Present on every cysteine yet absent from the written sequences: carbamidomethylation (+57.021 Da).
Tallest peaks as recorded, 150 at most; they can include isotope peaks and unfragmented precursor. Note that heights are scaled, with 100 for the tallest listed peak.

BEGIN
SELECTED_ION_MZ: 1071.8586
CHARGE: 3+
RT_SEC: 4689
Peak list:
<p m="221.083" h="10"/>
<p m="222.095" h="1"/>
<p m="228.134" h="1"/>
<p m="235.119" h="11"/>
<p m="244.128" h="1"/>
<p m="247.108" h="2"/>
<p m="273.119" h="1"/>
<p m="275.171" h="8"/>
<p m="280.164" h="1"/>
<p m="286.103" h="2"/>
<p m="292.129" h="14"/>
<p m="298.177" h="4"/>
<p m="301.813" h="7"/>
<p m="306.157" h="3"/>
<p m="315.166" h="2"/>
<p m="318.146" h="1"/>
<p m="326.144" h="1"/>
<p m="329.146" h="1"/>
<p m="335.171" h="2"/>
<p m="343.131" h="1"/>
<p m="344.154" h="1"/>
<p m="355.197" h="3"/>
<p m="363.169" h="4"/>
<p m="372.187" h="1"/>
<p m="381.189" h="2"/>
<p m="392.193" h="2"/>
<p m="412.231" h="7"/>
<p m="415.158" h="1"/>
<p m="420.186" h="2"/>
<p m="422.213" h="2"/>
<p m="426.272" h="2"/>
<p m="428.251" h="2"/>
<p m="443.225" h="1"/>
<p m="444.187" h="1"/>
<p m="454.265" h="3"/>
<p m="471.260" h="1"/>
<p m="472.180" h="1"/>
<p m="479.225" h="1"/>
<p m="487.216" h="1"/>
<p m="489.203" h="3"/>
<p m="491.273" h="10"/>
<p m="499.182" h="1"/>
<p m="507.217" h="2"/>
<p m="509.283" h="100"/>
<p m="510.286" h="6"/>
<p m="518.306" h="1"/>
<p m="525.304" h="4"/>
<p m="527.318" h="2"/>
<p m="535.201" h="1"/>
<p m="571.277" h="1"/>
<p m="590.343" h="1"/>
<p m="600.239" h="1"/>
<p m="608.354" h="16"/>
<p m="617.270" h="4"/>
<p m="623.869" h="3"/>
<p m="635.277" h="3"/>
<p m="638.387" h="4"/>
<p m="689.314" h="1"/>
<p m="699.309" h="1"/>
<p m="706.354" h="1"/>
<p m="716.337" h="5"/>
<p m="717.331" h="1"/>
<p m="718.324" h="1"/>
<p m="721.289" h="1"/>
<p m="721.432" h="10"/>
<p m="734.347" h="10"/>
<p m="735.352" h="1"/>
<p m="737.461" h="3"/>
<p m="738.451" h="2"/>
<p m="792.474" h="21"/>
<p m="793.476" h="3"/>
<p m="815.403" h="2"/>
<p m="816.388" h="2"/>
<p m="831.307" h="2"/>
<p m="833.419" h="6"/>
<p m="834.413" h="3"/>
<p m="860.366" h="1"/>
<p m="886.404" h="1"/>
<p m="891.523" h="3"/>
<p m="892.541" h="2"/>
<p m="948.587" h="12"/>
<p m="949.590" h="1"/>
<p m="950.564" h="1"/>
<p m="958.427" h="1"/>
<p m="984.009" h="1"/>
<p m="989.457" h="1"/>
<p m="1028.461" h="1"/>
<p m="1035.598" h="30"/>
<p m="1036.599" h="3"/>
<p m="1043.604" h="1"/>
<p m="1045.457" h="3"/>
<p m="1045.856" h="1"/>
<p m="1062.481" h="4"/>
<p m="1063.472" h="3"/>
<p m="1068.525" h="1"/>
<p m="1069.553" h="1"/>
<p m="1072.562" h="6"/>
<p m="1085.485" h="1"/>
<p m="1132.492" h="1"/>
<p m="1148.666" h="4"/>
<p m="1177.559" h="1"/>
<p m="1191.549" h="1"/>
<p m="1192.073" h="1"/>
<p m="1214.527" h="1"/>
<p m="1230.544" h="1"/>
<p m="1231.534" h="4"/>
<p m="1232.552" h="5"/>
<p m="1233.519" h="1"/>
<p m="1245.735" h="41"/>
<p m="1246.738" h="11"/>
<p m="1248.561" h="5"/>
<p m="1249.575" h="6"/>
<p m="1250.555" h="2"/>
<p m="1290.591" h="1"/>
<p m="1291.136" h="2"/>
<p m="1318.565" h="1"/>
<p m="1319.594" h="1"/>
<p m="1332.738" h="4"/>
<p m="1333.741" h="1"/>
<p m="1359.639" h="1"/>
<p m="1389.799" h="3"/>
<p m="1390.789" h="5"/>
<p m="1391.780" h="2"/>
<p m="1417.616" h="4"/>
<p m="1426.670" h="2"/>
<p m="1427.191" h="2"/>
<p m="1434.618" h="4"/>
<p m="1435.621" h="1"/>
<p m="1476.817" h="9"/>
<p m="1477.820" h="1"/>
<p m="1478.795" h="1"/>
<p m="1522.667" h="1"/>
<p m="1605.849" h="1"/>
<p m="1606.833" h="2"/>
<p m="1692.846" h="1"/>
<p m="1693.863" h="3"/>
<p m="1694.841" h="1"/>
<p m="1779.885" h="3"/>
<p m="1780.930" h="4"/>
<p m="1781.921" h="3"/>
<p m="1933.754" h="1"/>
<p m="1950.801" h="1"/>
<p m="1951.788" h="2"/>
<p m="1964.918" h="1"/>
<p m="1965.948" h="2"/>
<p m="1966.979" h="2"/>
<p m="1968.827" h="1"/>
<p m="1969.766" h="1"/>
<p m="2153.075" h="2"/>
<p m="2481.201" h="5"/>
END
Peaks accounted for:
275.17  y3
412.23  y4
509.28  y5
608.35  y6
721.43  y7
792.47  y8
891.52  y9
1035.60  y11
518.31  y11 2+
1148.67  y12
1245.74  y13
1332.74  y14
1389.80  y15
1476.82  y16
1605.85  y17
292.13  b3
363.17  b4
420.19  b5
507.22  b6
635.28  b7
734.35  b8
833.42  b9
1062.48  b11
1248.56  b12
1434.62  b13
1968.83  b19
489.20  b6-H2O
617.27  b7-H2O
716.34  b8-H2O
717.33  b8-NH3
815.40  b9-H2O
816.39  b9-NH3
1045.46  b11-NH3
1230.54  b12-H2O
1231.53  b12-NH3
1417.62  b13-NH3
1950.80  b19-H2O
1951.79  b19-NH3
335.17  a4
392.19  a5
479.23  a6
706.35  a8
228.13  QV internal
235.12  PH internal
244.13  SGV internal
273.12  GSQ internal
280.16  SPI-H2O internal
298.18  SPI internal
306.16  PHA internal
315.17  SQV internal
329.15  VDN internal
344.15  AGSQ internal
355.20  GSPI internal
372.19  GSQV internal
454.27  PISGV internal
525.30  PISGVA internal
510.29  y5 isotope
735.35  b8 isotope
793.48  y8 isotope
1036.60  y11 isotope
1246.74  y13 isotope
1249.58  b12 isotope
1333.74  y14 isotope
1435.62  b13 isotope
1477.82  y16 isotope
Ranking:
1) YGAAGSQVVDNWWSSESGSPISGVALVPHAGK: very high
Modified residues: none
Molecular formula: C143H213N39O46
Monoisotopic mass: 3212.5527 Da
Precursor mass error: +0.4 ppm
Share of listed intensity explained: 71%
Cleavages seen: 24 of 31
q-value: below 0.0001
Protein match: Uncharacterized protein (SMACR_06580, A0A8S8ZPQ5)
Protein positions: 405-436
Organism: Sordaria macrospora

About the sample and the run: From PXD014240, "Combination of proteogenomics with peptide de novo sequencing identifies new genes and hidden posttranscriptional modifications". Species: Sordaria macrospora. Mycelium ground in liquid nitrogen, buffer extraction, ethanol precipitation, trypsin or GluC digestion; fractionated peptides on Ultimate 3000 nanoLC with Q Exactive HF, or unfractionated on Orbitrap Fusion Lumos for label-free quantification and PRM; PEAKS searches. Protease used: trypsin.